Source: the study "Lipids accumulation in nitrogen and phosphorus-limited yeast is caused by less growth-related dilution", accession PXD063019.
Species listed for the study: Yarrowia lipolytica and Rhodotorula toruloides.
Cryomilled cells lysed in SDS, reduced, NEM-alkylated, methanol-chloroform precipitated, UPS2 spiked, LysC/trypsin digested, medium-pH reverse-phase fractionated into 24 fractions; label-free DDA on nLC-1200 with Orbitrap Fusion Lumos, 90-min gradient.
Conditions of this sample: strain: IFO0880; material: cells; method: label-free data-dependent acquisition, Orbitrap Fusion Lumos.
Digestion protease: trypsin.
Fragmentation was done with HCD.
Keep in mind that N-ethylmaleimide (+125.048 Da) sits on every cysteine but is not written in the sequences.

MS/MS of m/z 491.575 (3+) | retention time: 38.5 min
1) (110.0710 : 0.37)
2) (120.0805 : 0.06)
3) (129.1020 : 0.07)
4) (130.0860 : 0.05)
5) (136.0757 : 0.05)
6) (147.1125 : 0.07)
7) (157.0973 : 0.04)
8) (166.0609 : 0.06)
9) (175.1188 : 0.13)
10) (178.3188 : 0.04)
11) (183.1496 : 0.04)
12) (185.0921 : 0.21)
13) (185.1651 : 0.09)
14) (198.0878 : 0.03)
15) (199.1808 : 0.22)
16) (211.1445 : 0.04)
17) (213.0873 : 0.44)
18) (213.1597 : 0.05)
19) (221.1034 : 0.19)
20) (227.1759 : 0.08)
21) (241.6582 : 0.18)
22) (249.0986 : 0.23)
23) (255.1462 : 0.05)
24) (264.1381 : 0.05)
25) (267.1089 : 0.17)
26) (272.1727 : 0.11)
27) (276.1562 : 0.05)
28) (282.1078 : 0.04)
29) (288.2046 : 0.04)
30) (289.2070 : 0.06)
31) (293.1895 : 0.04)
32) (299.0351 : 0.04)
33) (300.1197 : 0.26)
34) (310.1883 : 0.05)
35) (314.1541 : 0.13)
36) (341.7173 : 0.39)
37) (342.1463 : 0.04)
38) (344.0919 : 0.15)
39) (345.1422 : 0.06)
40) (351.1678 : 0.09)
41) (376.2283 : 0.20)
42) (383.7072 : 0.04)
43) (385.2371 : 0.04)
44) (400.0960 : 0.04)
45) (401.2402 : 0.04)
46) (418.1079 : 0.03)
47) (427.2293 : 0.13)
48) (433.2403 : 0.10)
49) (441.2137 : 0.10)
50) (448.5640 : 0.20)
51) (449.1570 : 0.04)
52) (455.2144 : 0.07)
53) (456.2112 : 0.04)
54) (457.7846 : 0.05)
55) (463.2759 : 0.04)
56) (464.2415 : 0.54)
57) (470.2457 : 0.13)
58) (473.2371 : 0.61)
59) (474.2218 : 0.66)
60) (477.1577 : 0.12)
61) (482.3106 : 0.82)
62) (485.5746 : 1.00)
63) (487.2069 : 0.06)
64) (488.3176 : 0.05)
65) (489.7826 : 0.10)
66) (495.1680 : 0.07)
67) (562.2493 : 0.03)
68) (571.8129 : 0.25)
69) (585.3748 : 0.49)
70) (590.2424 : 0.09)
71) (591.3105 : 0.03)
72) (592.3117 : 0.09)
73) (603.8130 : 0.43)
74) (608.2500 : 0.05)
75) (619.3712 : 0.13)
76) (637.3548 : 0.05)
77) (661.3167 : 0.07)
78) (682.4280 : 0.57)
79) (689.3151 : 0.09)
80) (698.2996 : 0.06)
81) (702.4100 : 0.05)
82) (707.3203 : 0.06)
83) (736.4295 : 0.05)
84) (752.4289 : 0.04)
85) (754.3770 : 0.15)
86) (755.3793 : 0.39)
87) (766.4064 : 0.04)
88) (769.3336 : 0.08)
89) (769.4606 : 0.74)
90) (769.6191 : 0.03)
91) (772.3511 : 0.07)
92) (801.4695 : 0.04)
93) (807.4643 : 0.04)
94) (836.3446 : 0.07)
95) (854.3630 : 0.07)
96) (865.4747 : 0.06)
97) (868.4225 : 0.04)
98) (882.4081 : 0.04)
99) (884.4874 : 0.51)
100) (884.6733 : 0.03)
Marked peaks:
imm(H) 110.0710
y1 175.1188
y4²⁺ 241.6582
b2-H2O 249.0986
y2-NH3 255.1462
b2 267.1089
y2 272.1727
y5²⁺ 310.1883
y6²⁺ 383.7072
y7-CH4SO²⁺ 401.2402
y7²⁺ 433.2403
y10³⁺ 448.5640
y8-CH4SO²⁺ 457.7846
parent-CH4SO³⁺ 470.2457
b3-H2O 477.1577
y4 482.3106
parent-H2O³⁺ 485.5746
b7-H2O²⁺ 487.2069
y8²⁺ 489.7826
b3 495.1680
y9-CH4SO²⁺ 571.8129
b4-H2O 590.2424
y9²⁺ 603.8130
b4 608.2500
y5 619.3712
b5-H2O 689.3151
y6-CH4SO 702.4100
b5 707.3203
y6 766.4064
b6-H2O 836.3446
b6 854.3630
y7 865.4747
Proposed sequence: EHCIVM[Oxidation]HPLPR, probability 0.99
Elemental formula: C64H101N19O17S2
Calculated mass: 1471.7064 Da
Backbone bonds with an ion: 9 of 10
Neutral mass: 1471.703 Da
Residues the ladder does not order: P8-L9